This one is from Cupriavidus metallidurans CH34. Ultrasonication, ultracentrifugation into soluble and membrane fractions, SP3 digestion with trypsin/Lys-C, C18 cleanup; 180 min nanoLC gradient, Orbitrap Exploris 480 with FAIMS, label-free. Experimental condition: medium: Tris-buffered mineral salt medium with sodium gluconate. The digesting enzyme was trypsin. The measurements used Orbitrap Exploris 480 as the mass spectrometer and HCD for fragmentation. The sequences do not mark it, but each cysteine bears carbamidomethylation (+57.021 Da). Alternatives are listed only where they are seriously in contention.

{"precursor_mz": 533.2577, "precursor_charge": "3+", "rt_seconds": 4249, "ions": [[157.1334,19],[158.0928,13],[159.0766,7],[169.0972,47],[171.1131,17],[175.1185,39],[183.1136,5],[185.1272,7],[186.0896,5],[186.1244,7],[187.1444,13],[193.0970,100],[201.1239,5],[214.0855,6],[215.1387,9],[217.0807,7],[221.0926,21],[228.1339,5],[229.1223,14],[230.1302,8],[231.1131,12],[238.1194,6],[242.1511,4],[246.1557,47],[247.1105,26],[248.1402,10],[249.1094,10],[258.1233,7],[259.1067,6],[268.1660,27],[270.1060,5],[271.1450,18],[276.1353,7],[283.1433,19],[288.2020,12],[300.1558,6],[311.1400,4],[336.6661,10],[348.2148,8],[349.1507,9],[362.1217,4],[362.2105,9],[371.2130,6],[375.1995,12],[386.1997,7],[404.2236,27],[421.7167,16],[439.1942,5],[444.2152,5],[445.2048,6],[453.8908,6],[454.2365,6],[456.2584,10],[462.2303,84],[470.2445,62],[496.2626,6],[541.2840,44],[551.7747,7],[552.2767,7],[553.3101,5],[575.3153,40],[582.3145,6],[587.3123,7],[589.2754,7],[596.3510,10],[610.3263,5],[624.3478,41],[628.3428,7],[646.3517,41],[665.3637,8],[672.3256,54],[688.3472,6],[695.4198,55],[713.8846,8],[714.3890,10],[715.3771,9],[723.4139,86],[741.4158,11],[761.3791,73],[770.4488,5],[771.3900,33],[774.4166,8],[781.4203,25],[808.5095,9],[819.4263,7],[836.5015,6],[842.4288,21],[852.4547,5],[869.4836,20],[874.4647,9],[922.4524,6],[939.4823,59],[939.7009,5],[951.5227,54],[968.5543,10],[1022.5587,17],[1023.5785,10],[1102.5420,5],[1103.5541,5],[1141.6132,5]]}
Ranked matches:
* GYQFYPAVMHSAAR (0.99)
Elemental formula: C73H104N20O19S | Bonds covered: 11 of 13 | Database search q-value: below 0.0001 | Neutral mass: 1596.751 Da | Stretches of unproven order: G1-Y2, S11-A12
Peak annotations: 175.1185 -> y1, 246.1557 -> y2, 404.2236 -> y4, 541.2840 -> y5, 271.1450 -> y5(2+), 672.3256 -> y6, 336.6661 -> y6(2+), 771.3900 -> y7, 386.1997 -> y7(2+), 842.4288 -> y8, 421.7167 -> y8(2+), 939.4823 -> y9, 470.2445 -> y9(2+), 1102.5420 -> y10, 551.7747 -> y10(2+), 221.0926 -> b2, 349.1507 -> b3, 158.0928 -> y1-NH3, 922.4524 -> y9-NH3, 193.0970 -> a2, 268.1660 -> internal PAV, 439.1942 -> internal YQF, 552.2767 -> y10(2+) 13C, 1103.5541 -> y10 13C